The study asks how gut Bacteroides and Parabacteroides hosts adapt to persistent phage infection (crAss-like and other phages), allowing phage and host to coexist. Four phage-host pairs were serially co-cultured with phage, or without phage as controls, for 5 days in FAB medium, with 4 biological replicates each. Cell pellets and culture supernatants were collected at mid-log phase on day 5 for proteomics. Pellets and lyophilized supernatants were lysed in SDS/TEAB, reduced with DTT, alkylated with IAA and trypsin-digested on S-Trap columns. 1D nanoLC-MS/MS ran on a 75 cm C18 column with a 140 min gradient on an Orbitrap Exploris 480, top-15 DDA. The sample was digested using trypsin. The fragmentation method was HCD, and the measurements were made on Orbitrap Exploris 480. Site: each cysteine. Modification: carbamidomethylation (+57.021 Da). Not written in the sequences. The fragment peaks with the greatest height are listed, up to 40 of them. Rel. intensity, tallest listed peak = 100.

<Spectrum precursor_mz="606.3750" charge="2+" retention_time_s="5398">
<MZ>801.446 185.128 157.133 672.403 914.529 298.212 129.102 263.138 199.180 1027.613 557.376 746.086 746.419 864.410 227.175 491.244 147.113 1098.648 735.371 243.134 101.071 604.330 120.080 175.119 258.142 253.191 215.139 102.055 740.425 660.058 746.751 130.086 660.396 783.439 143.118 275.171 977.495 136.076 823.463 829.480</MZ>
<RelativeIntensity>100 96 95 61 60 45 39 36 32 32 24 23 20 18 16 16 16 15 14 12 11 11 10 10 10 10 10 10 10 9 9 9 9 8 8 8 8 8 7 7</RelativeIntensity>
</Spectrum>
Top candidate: IALLEN[Deamidated]GVIIR
Probability: 0.99
Formula: C55H98N14O16
Precursor mass error: +5.7 ppm
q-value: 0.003
Observed mass: 1210.735 Da
Order not fixed by the main ion series: G7-I10
Labelled peaks: 175.119 is y1, 557.376 is y5, 672.403 is y6, 801.446 is y7, 914.529 is y8, 1027.613 is y9, 1098.648 is y10, 185.128 is b2, 298.212 is b3, 783.439 is y7-H2O, 157.133 is a2, 199.180 is internal LL-CO, 215.139 is internal LE-CO, 227.175 is internal LL, 243.134 is internal LE, 102.055 is imm. E